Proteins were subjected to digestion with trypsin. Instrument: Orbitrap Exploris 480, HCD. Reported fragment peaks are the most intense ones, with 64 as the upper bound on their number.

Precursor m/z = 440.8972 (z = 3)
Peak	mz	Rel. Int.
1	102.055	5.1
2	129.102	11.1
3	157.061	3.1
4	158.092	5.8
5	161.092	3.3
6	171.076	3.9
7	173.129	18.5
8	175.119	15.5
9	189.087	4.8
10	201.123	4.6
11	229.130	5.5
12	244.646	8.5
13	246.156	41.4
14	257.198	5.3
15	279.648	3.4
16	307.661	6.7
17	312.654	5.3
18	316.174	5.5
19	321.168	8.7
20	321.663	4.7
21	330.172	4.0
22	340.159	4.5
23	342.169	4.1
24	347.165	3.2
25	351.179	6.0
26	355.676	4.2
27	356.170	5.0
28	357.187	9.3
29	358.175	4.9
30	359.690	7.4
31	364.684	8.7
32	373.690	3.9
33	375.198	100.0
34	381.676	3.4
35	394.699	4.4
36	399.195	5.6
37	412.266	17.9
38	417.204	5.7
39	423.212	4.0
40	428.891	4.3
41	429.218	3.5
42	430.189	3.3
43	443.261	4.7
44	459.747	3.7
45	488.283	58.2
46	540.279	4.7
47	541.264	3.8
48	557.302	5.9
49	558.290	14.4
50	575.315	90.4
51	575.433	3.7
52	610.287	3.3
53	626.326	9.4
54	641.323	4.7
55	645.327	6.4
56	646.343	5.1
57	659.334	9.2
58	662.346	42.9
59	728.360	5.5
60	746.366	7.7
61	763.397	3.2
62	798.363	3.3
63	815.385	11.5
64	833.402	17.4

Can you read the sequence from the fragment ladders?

The precursor ion at m/z 440.8972 carries charge 3+, so its neutral mass is 1319.670 Da.

y ions in order from the C-terminus, measured from water plus a proton (19.018):
y1 175.119: +156.101 = R
y2 246.156: +71.037 = A
y3 375.198: +129.042 = E
y4 488.283: +113.085 = L/I
y5 575.315: +87.032 = S
y6 662.346: +87.031 = S
y7 763.397: +101.051 = T
Going from the last y ion to the whole peptide (MH+): 557.28 = residues not identified by this step

The b ions, taken from the N-terminus, build up from a proton (1.007):
b2 257.198: +256.191 = tentatively K + K
b? 443.261: +186.063 = perhaps W, or A + D, or E + G (order unknown)
b? 558.290: +115.029 = D
b? 659.334: +101.044 = T
b? 746.366: +87.032 = S
b? 833.402: +87.036 = S

Partial sequence: <gap 256.191><gap 186.063>DTSSLEAR. Leu and Ile weigh the same, so both are written L.

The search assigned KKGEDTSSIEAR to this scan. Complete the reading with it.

KK accounts for the 256.191 gap (calc. 256.190).
GE accounts for the 186.063 gap (calc. 186.064).
The peptide's calculated mass is 1319.668 Da.

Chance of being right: 99%
Fragment matches: 175.119: y1, 246.156: y2, 375.198: y3, 488.283: y4, 244.646: y4^2, 575.315: y5, 662.346: y6, 763.397: y7, 257.198: b2, 129.102: b2^2, 443.261: b4, 558.290: b5, 279.648: b5^2, 659.334: b6, 330.172: b6^2, 746.366: b7, 373.690: b7^2, 833.402: b8, 417.204: b8^2, 158.092: y1-NH3, 229.130: y2-NH3, 357.187: y3-H2O, 358.175: y3-NH3, 557.302: y5-H2O, 645.327: y6-NH3, 540.279: b5-H2O, 541.264: b5-NH3, 641.323: b6-H2O, 321.168: b6-H2O^2, 321.663: b6-NH3^2, 728.360: b7-H2O, 364.684: b7-H2O^2, 815.385: b8-H2O, 161.092: internal TS-CO, 171.076: internal TS-H2O, 173.129: internal SI-CO, 189.087: internal TS, 201.123: internal SI, 102.055: imm E